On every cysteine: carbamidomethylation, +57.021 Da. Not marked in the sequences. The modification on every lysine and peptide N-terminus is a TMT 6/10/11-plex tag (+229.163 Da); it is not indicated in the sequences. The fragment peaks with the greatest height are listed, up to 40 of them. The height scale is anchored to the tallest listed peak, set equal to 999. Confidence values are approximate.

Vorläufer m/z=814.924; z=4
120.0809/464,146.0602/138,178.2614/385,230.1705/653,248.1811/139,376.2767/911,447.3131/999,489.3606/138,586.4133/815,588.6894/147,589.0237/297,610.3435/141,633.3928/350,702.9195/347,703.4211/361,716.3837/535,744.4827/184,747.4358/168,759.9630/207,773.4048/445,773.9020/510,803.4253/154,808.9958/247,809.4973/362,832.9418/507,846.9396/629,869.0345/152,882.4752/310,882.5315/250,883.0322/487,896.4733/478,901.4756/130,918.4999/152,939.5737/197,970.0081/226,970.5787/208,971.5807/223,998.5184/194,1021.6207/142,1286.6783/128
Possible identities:
1. SGPFGQIFRPDNFVFGQSGAGNNWAK, probability 99%
Elemental formula: C144[13C]8H220N38[15N]2O40
Theoretical neutral mass: 3255.6620 Da
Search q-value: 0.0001
Precursor neutral mass: 3255.667 Da
Order not shown by the fragments: S1-Q6, I7-R9, P10-D11, Q17-A20, G21-N22
Ion assignments: 447.3131 y2; 376.2767 y1; 230.1705 intact tag; 846.9396 b13++; 716.3837 b11++; 773.9020 y13-H2O++; 896.4733 b14++; 120.0809 Imm-F; 773.4048 b12++; 633.3928 y3; 970.0081 b15++; 998.5184 b16++; 747.4358 y4; 803.4253 b6; 918.4999 y6; 610.3435 b9++; 901.4756 y6-NH3

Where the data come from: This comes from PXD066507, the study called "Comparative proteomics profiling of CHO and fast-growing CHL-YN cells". Taxonomy: Cricetulus griseus. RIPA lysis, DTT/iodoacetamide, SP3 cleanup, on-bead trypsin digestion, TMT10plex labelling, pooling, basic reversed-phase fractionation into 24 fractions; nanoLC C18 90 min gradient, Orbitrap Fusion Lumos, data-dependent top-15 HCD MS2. Sample conditions: tmt channels: CHO-K1-IgG cells, CHL-YN-IgG cells, lung tissue (triplicates); fraction: 24. Protein cleavage by trypsin. The fragmentation method was HCD, and the measurements were made on Orbitrap Fusion Lumos.